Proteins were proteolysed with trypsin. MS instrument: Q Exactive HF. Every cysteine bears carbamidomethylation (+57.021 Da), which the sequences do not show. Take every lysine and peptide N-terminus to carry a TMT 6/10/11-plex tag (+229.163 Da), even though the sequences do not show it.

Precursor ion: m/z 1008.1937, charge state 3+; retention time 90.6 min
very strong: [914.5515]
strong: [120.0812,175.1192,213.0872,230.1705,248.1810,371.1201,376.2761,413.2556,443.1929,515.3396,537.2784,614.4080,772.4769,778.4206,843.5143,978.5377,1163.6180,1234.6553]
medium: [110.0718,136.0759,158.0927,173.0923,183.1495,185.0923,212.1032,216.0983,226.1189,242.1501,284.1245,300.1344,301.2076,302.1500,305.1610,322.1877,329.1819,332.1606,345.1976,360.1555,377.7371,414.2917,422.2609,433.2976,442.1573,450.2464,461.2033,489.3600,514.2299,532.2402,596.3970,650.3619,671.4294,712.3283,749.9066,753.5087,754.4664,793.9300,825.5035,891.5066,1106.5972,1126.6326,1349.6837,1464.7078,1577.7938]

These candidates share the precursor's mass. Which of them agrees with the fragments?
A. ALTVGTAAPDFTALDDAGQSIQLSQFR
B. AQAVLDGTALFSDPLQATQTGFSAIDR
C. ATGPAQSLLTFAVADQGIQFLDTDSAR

A

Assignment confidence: firm, 99%
Peak labels:
m/z 175.1192: y1
m/z 322.1877: y2
m/z 450.2464: y3
m/z 537.2784: y4
m/z 650.3619: y5
m/z 778.4206: y6
m/z 891.5066: y7
m/z 978.5377: y8
m/z 1106.5972: y9
m/z 1163.6180: y10
m/z 1234.6553: y11
m/z 1349.6837: y12
m/z 1464.7078: y13
m/z 1577.7938: y14
m/z 301.2076: b1
m/z 414.2917: b2
m/z 515.3396: b3
m/z 614.4080: b4
m/z 671.4294: b5
m/z 772.4769: b6
m/z 843.5143: b7
m/z 914.5515: b8
m/z 1126.6326: b10
m/z 158.0927: y1-NH3
m/z 305.1610: y2-NH3
m/z 596.3970: b4-H2O
m/z 754.4664: b6-H2O
m/z 825.5035: b7-H2O
m/z 173.0923: internal TA
m/z 185.0923: internal PD-CO
m/z 213.0872: internal PD
m/z 216.0983: internal QS
m/z 242.1501: internal IQ
m/z 284.1245: internal APD
m/z 329.1819: internal QSI
m/z 360.1555: internal PDF
m/z 461.2033: internal PDFT
m/z 532.2402: internal PDFTA
m/z 120.0812: immonium F
m/z 230.1705: tag ion